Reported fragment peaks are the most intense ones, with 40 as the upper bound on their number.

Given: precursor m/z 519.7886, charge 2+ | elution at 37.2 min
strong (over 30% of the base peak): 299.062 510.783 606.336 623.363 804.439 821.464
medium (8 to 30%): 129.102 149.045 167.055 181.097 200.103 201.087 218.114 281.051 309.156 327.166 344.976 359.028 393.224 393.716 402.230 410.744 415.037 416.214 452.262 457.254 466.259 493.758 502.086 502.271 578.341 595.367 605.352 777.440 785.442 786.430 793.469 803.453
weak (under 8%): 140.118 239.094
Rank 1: QPRAGLPTQA
Certainty: 60%
Next best: something else (prob. 40%)
Precursor neutral mass: 1037.563 Da
Ion assignments: 200.103 = y2-H2O, 201.087 = y2-NH3, 218.114 = y2, 309.156 = internal-PTQ-H2O, 327.166 = internal-PTQ, 402.230 = b8-H2O²⁺, 416.214 = y4, 466.259 = b9-H2O²⁺, 510.783 = precursor-H2O²⁺, 595.367 = a6, 605.352 = b6-H2O, 606.336 = b6-NH3, 623.363 = b6, 793.469 = a8, 803.453 = b8-H2O, 804.439 = b8-NH3, 821.464 = b8

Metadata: Organism of origin: Homo sapiens. No protease digestion was performed before the peptides were measured. Spectra were recorded on Orbitrap Fusion Lumos using HCD fragmentation.